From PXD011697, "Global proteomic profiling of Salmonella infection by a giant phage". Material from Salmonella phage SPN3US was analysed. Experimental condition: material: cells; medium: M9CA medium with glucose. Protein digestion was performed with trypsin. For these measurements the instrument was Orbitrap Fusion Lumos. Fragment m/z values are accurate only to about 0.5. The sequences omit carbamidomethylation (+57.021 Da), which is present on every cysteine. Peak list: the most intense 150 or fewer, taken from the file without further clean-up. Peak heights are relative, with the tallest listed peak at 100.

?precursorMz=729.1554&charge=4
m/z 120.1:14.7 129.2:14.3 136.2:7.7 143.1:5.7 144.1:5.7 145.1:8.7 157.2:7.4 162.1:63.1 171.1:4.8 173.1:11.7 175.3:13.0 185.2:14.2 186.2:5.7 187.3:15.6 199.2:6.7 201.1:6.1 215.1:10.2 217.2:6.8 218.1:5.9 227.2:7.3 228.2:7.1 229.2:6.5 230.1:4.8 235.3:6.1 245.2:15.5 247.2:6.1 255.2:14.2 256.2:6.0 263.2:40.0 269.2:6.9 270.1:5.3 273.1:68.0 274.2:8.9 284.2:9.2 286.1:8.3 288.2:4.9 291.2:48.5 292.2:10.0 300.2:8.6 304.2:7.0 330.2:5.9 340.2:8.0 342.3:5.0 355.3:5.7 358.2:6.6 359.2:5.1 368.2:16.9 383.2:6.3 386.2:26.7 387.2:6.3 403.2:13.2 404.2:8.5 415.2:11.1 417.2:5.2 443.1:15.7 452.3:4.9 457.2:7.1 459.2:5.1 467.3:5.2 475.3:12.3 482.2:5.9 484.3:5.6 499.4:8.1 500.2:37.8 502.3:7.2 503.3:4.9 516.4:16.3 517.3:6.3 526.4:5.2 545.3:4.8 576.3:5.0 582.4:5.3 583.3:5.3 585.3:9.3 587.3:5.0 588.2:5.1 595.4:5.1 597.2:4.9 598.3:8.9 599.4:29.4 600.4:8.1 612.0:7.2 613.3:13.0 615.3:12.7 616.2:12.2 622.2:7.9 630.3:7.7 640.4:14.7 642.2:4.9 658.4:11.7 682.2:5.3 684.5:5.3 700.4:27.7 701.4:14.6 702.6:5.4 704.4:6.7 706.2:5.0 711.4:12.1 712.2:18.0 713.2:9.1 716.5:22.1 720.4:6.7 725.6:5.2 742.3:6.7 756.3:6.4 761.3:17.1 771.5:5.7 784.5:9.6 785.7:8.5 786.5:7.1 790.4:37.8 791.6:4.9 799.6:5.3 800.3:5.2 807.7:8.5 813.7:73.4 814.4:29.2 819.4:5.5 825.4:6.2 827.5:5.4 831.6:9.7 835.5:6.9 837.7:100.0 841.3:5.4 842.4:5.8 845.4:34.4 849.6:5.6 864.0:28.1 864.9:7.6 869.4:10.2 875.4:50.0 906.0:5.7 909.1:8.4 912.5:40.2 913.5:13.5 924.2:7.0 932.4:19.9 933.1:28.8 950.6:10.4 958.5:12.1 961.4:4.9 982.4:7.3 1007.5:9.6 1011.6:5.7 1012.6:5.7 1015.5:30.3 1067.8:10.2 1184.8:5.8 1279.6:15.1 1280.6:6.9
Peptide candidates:
  (+42.01)-FTIAASFGNVHGVYKPGNVVLTPTILR (0.85)
  none of these (0.15)
Formula: C136H213N35O36
Intensity explained: 47%
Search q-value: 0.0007
Neutral mass: 2912.592 Da
Order taken from the database: G8-V10, V13-K15, P16-N18, T24-I25
Peaks accounted for: 120.1 imm. F; 136.2 imm. Y; 162.1 a1; 175.3 y1; 263.2 a2; 273.1 b2-H2O; 288.2 y2; 291.2 b2; 300.2 y5++; 386.2 b3-H2O; 387.2 b3-H2O isotope; 475.3 b4; 502.3 y4; 599.4 y5; 600.4 y5 isotope; 615.3 b6-H2O; 640.4 y12++; 700.4 y6; 701.4 y6 isotope; 712.2 y20+++; 761.3 y21+++; 790.4 y22+++; 813.7 y7; 835.5 y15++; 837.7 y24+++; 864.0 y16++; 875.4 y25+++; 909.1 y26+++; 912.5 y8; 913.5 y8 isotope; 932.4 y17++; 1011.6 y9; 1067.8 y20++; 1184.8 y22++; 1279.6 y12; 1280.6 y12 isotope